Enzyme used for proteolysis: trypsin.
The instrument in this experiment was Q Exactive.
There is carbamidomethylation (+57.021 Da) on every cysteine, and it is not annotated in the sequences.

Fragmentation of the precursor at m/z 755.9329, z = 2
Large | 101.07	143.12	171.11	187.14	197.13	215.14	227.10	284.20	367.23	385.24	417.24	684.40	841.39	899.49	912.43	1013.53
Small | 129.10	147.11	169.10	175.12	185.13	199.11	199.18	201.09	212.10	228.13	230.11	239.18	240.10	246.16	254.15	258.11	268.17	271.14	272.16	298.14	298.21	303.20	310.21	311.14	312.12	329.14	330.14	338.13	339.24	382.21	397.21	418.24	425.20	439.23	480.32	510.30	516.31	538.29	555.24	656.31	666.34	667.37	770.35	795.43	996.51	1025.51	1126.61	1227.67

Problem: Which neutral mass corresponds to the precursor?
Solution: From (m/z − 1.00728) × 2 we get 1509.851 Da.

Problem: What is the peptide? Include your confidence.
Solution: GLITINSQPAVNGVK, 99%

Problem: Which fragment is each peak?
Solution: y7 (684.40), b4-18 (367.23), internal IT-28 (187.14), y10 (1013.53), internal IT (215.14), b4 (385.24), b2 (171.11), y4 (417.24), a2 (143.12), internal IT-18 (197.13), y9 (899.49), b3 (284.20), imm(Q) (101.07), y7-17 (667.37), y8-17 (795.43), y10-17 (996.51), y5 (516.31), y3 (303.20), y11 (1126.61), y1 (147.11), internal VNG (271.14), y12 (1227.67), internal PAV (268.17), internal NSQ (330.14), internal PAVN (382.21), y1-18 (129.10), internal PA (169.10), internal IN (228.13), b5-18 (480.32), internal PAVNG (439.23)

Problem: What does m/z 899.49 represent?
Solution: The signal at m/z 899.49 corresponds to y9, namely the last 9 residues (SQPAVNGVK), charge 1+.

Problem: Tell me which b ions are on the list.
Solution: b2, b3 and b4.

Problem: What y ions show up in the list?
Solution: y1, y3, y4, y5, y7, y9, y10, y11 and y12.

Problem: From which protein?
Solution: Methylenetetrahydrofolate reductase 1 (NCU07690, Q7S830), residues 425 to 439.